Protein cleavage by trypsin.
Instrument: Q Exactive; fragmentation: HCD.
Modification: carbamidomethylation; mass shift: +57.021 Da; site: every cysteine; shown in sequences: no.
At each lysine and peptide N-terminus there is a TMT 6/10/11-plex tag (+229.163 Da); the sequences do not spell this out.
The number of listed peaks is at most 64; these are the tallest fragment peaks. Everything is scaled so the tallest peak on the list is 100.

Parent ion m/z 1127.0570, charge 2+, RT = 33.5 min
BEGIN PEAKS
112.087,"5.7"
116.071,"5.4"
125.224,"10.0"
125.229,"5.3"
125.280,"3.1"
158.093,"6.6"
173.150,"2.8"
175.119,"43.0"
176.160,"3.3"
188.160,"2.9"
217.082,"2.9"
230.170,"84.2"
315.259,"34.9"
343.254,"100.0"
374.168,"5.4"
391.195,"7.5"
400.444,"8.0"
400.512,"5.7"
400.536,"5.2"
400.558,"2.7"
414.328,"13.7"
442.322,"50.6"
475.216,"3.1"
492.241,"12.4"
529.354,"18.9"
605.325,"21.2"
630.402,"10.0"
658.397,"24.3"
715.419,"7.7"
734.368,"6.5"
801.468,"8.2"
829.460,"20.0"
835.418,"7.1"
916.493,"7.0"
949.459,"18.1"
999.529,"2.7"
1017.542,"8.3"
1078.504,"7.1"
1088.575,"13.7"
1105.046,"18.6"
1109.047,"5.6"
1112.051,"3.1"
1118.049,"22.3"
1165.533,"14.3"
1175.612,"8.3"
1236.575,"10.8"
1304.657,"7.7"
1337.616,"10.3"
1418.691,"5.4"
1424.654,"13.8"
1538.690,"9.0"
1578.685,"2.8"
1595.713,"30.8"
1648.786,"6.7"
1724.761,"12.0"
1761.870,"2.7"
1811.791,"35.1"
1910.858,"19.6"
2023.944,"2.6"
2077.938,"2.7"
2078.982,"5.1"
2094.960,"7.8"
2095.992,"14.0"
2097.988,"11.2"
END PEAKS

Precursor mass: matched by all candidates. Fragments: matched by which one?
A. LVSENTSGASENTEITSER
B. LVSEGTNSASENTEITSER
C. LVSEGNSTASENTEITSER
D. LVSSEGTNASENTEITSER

LVSEGNSTASENTEITSER, labeled C. Ion types: b and y; matched: 26 for A, 28 for B, 32 for C and 24 for D.

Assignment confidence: 99%
Matched peaks:
175.119 y1
391.195 y3
492.241 y4
605.325 y5
734.368 y6
835.418 y7
949.459 y8
1078.504 y9
1165.533 y10
1236.575 y11
1337.616 y12
1424.654 y13
1538.690 y14
1595.713 y15
1724.761 y16
1811.791 y17
1910.858 y18
343.254 b1
442.322 b2
529.354 b3
658.397 b4
715.419 b5
829.460 b6
916.493 b7
1017.542 b8
1088.575 b9
1175.612 b10
1304.657 b11
1418.691 b12
1648.786 b14
1761.870 b15
2078.982 b18
158.093 y1-17
374.168 y3-17
475.216 y4-17
1578.685 y15-17
999.529 b8-18
315.259 a1
414.328 a2
630.402 a4
801.468 a6
1118.049 parent-18^2
217.082 int SE
112.087 imm(R-17)
230.170 tag ion